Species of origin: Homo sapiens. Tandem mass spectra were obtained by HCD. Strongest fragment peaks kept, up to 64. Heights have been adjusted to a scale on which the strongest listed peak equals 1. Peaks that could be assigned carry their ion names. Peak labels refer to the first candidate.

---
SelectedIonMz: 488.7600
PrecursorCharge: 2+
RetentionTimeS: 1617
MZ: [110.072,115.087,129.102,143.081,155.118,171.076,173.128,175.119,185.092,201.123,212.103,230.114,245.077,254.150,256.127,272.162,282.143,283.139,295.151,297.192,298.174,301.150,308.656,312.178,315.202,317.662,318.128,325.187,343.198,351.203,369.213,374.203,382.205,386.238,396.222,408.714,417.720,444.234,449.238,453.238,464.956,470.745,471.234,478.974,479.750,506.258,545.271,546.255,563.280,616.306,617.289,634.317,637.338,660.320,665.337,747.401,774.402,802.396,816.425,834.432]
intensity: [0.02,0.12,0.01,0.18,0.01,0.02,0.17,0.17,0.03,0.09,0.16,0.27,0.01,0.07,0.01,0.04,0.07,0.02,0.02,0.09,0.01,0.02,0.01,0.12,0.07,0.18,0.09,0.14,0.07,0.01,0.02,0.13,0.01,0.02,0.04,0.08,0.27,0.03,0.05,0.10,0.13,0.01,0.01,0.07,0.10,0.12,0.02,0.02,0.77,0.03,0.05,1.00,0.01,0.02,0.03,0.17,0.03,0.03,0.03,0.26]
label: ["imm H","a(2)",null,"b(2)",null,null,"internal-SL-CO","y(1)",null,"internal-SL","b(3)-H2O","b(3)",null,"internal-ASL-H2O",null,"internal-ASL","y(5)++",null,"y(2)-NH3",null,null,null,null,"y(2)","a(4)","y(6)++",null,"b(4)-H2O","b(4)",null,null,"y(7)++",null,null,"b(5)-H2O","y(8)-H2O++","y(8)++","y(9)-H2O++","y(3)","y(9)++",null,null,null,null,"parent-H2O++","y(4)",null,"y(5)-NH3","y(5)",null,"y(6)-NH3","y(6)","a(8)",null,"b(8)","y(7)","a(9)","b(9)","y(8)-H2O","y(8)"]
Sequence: AASLAGGHHR (confidence 99%)
Calculated monoisotopic mass: 975.4999 Da | Precursor error: +5.7 ppm | Protein match: General transcription factor IIE subunit 1 (GTF2E1, P29083) | Position in protein: 227-236 | Organism: Homo sapiens | Order not shown by the fragments: none